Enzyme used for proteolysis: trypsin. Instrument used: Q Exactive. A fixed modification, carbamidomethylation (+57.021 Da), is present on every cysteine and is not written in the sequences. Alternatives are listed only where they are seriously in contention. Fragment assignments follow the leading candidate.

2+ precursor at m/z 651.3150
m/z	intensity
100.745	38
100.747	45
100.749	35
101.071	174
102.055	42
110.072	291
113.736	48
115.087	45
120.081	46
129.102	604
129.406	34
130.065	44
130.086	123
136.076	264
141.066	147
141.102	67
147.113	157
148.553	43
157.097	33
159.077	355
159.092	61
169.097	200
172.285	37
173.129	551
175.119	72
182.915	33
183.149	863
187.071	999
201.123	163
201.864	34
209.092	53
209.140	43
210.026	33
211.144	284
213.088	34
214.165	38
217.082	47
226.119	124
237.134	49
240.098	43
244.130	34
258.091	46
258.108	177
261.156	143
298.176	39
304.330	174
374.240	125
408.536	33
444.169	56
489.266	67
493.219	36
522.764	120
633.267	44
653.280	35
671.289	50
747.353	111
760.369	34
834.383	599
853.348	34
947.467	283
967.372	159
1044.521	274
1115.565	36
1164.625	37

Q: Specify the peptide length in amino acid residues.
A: Its length is 12 residues.

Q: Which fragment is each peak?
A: 102.055: imm. E, 129.102: y1-H2O, 130.086: y1-NH3, 147.113: y1, 159.077: a2, 187.071: b2, 240.098: b3-H2O, 244.130: y2-NH3, 258.108: b3, 261.156: y2, 298.176: int(PLS), 374.240: y3, 489.266: y4, 522.764: y9^2, 671.289: int(PLSEED), 747.353: y6, 834.383: y7, 947.467: y8, 1044.521: y9, 1115.565: y10

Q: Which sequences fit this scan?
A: GEAPLSEEDLNK (0.99)

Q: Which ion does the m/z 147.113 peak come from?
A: Peak at m/z 147.113, assigned y1: the last residue (K), charge 1+.